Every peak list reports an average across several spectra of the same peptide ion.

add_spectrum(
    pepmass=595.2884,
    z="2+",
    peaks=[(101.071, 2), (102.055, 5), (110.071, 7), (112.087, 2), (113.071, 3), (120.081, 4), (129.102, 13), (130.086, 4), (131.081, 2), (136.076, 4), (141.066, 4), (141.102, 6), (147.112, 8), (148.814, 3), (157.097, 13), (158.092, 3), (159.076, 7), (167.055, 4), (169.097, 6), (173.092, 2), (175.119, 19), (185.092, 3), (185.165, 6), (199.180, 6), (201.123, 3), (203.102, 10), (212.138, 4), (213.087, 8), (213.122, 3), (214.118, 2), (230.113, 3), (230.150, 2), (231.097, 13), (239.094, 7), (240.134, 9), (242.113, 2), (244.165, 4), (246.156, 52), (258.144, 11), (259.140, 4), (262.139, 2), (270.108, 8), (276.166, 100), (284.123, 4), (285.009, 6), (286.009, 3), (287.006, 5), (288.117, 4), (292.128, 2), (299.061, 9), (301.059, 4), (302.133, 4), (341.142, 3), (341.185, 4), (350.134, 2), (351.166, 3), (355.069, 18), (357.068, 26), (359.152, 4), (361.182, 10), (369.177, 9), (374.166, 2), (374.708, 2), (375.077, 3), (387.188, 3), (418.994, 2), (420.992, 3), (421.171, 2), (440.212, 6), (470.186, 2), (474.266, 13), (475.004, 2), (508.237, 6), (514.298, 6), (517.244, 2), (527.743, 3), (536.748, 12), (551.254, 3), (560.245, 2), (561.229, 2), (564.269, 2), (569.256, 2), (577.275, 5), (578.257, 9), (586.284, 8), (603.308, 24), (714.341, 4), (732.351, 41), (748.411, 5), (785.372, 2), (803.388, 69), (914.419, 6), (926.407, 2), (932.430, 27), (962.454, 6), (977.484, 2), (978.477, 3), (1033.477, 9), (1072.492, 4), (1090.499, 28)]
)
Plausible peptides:
1) VGTEAEELDAR (very strong, 99%)
Modified residues: none; Calculated monoisotopic mass: 1188.5622 Da; Matched intensity: 58%; Bonds covered: 10 of 10; Stretches of unproven order: none
Annotated peaks: 102.055 = immonium E | 112.087 = immonium R-17 | 129.102 = a2 | 131.081 = internal GT-28 | 141.066 = internal GT-18 | 157.097 = b2 | 158.092 = y1-17 | 159.076 = internal GT | 175.119 = y1 | 203.102 = internal TE-28 | 213.087 = internal TE-18 | 230.150 = a3 | 231.097 = internal TE | 240.134 = b3-18 | 246.156 = y2 | 258.144 = b3 | 270.108 = internal GTE-18 | 284.123 = internal TEA-18 | 288.117 = internal GTE | 302.133 = internal TEA | 359.152 = internal GTEA | 361.182 = y3 | 369.177 = b4-18 | 387.188 = b4 | 440.212 = b5-18 | 474.266 = y4 | 508.237 = y9-18^2 | 517.244 = y9^2 | 536.748 = y10-18^2 | 569.256 = b6-18 | 586.284 = prec-18^2 | 603.308 = y5 | 714.341 = y6-18 | 732.351 = y6 | 785.372 = y7-18 | 803.388 = y7 | 914.419 = y8-18 | 926.407 = b9-18 | 932.430 = y8 | 1033.477 = y9 | 1072.492 = y10-18 | 1090.499 = y10

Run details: The material is from Escherichia coli. Fragmentation method: HCD.